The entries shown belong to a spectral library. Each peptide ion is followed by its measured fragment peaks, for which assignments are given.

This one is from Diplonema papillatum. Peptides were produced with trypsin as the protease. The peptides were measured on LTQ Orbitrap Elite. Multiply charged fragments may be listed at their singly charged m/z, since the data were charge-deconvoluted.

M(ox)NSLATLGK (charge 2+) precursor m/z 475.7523
129.103 5 y1-H2O
130.086 3 y1-NH3
136.077 3
147.114 5 y1
175.119 2
181.061 2
186.124 3 y2-H2O
187.109 1 y2-NH3
187.145 6 int(TL-CO)
198.089 5 b2-CH4SO
199.073 2
204.136 24 y2
215.139 1 int(TL)
217.066 15
234.091 1 a2
235.074 1
240.062 2
245.060 6 b2-NH3
248.140 1
257.089 2
262.087 21 b2
263.072 3
317.220 12 y3
325.152 4
331.108 3 b3-H2O
332.093 2 b3-NH3
349.120 9 b3
353.184 2
360.696 3
407.232 3
417.183 3
418.269 15 y4
426.238 4
434.750 6
435.242 26
443.756 47 p-CH4SO(2+)
457.237 3
458.241 3
462.207 3 b4
466.752 8 p-H2O(2+)
467.242 31 p-NH3(2+)
489.306 29 y5
505.250 2 a5
525.235 2
533.245 3 b5
541.339 2
596.859 2
599.262 1
602.390 18 y6
616.283 2 b6-H2O
623.332 3
658.367 3
665.376 1
671.415 7 y7-H2O
689.423 35 y7
716.440 2
786.446 5 y8-NH3
787.418 2
796.428 3
803.466 16 y8
813.451 7
814.437 4
823.439 3
949.492 100
Estimated confidence: 0.99